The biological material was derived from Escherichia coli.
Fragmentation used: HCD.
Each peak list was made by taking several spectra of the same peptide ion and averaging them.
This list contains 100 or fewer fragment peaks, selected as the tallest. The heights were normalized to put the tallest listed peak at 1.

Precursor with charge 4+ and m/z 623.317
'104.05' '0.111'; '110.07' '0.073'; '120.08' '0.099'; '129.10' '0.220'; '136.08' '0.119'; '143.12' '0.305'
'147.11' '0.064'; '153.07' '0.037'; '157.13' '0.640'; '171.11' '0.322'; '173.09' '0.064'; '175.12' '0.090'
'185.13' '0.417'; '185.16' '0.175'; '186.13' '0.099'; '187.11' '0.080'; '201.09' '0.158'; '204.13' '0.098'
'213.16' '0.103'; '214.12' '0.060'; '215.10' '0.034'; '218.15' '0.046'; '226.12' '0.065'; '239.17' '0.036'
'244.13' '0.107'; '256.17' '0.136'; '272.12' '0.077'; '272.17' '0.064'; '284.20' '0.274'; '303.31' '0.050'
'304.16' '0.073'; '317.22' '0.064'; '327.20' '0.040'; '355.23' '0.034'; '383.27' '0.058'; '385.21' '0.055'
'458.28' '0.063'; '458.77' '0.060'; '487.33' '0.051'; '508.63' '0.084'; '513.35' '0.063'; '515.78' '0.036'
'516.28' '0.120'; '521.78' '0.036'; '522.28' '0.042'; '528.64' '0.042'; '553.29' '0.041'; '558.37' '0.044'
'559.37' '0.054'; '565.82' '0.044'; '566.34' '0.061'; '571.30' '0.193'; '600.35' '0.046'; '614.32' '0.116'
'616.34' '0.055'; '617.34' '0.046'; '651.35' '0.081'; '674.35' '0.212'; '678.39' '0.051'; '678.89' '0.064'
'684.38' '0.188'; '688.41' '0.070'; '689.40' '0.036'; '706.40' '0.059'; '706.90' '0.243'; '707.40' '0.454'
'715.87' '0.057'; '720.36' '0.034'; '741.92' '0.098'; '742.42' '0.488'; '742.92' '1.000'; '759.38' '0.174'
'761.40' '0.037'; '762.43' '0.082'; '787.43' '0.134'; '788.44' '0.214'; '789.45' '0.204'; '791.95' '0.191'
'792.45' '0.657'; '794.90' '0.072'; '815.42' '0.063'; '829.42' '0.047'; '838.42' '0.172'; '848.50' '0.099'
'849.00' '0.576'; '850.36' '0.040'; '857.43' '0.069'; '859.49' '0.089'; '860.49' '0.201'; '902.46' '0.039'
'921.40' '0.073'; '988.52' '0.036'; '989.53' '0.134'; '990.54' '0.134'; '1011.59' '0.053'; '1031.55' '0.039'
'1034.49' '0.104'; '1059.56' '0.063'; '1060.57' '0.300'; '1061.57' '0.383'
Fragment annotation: y1-H2O at 129.10; b4 at 571.30; b5 at 684.38; y14^2 at 759.38; y16^2 at 838.42; a6 at 787.43; Imm-Y at 136.08; y11-NH3^2 at 614.32; Imm-M at 104.05; y12^2 at 651.35; Imm-H at 110.07; y15^2 at 794.90; y1 at 147.11; b6 at 815.42; y13^2 at 715.87; y16-H2O^2 at 829.42; y2 at 218.15; b7 at 902.46
Peptide candidates:
* WRVEIMSASEGEHGGYKEIIAK, very likely
Monoisotopic mass: 2489.2373 Da | Share of listed intensity explained: 15% | Cleavages seen: 9 of 21 | Protein: Peptide chain release factor RF1 (prfA, P0A7I0)